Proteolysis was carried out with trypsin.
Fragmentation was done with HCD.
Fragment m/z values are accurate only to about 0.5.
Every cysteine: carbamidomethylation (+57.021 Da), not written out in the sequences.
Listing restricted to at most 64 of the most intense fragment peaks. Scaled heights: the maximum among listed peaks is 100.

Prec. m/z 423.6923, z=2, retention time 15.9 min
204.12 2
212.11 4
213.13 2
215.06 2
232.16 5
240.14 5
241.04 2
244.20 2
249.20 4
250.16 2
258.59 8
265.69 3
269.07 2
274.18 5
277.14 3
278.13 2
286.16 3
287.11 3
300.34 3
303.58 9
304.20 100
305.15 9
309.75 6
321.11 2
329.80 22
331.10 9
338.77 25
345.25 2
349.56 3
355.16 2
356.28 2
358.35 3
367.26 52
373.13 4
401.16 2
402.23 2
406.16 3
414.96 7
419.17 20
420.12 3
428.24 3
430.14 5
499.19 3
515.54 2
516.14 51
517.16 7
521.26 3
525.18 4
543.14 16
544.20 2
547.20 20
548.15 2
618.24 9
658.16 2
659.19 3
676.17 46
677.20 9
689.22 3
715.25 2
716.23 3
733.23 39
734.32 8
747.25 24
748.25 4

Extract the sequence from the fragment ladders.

Taking the precursor at m/z 423.6923 with its charge of 2+, we get a neutral mass of 845.370 Da.

For the y series, read from the C-terminus and start from water plus a proton (19.018):
y2 304.20: +285.18 = a gap, perhaps E + R, or V + W
y3 419.17: +114.97 = D
y4 516.14: +96.97 = P
y5 676.17: +160.03 = C(+57.02)
y6 747.25: +71.08 = A
Intact peptide (MH+) less the final y ion: 99.13 = V

Reading the b ions from the N-terminus, with a proton (1.007) as the start:
b? 331.10: +330.09 = unidentified residues
b? 428.24: +97.14 = P
b? 543.14: +114.90 = D
Remainder from the last b ion to MH+ minus water: 285.23 = a gap, perhaps E + R, or V + W

That gives VACPD[285.18]; these steps do not settle the rest.

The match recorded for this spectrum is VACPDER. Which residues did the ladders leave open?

285.18 = ER (calculated 285.144)
Its calculated mass is 845.370 Da, and the precursor gives 845.370.

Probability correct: 99%
Assigned peaks: [(304.20, "y2"), (516.14, "y4"), (676.17, "y5"), (338.77, "y5(2+)"), (747.25, "y6"), (329.80, "y5-H2O(2+)"), (419.17, "y3"), (543.14, "b5"), (677.20, "y5 isotope"), (331.10, "b3"), (258.59, "y4(2+)"), (517.16, "y4 isotope"), (748.25, "y6 isotope"), (525.18, "b5-H2O"), (286.16, "y2-H2O"), (499.19, "y4-NH3"), (420.12, "y3 isotope"), (428.24, "b4"), (659.19, "y5-NH3"), (544.20, "b5 isotope"), (658.16, "y5-H2O"), (401.16, "y3-H2O")]